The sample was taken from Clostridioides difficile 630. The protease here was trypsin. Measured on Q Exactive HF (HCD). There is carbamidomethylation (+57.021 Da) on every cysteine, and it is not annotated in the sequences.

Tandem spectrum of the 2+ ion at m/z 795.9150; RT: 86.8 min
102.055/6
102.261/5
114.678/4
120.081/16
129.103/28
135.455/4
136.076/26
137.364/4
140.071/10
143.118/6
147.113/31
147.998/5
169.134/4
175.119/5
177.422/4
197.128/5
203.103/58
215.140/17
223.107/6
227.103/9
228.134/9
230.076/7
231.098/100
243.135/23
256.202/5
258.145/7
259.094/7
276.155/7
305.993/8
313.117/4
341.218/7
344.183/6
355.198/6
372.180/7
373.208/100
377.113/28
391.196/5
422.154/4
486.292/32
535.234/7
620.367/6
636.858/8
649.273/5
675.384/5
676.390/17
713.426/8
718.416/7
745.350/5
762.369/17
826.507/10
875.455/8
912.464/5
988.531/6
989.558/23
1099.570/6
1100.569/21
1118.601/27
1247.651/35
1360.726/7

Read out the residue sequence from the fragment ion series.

For precursor m/z 795.9150 and charge 2+: neutral mass 1589.815 Da.

For the y series, read from the C-terminus and start from water plus a proton (19.018):
y1 147.113: +128.095 = K
y2 276.155: +129.042 = E
y3 373.208: +97.053 = P
y4 486.292: +113.084 = L/I
y6 713.426: +227.134 = a gap that could be A + R, or L/I + N, or Q + V
y7 826.507: +113.081 = L/I
y8 989.558: +163.051 = Y
y9 1118.601: +129.043 = E
y10 1247.651: +129.050 = E
y11 1360.726: +113.075 = L/I
Last y ion to whole peptide (MH+): 230.10 = a gap that could be E + T, or M + V

The b ladder begins at 1.007 (a proton) and is read from the N-terminus:
b2 231.098: +230.091 = a gap that could be E + T, or M + V
b3 344.183: +113.085 = L/I

Sequence with mass gaps: [230.091]LEEYL[227.134]LPEK. L stands for leucine or isoleucine, which have the same mass.

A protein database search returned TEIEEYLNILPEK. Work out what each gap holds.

The gap of 230.091 is TE, calculated 230.090.
The gap of 227.134 is NI, calculated 227.127.
Peptide mass: 1589.819 Da (calculated).

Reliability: 99%
Marked peaks: y1 +K 147.113, y2 +E 276.155, y3 +P 373.208, y4 +L 486.292, y6 +NI 713.426, y7 +L 826.507, y8 +Y 989.558, y9 +E 1118.601, y10 +E 1247.651, y11 +I 1360.726, b2 +TE 231.098, b3 +I 344.183, y1-H2O 129.103, y2-H2O 258.145, y3-H2O 355.198, a2 203.103, int EI-CO 215.140, int PE 227.103, int LN 228.134, int EI 243.135, int EE 259.094, int LNI 341.218, int YLN 391.196, int EEY 422.154, immonium E 102.055, immonium Y 136.076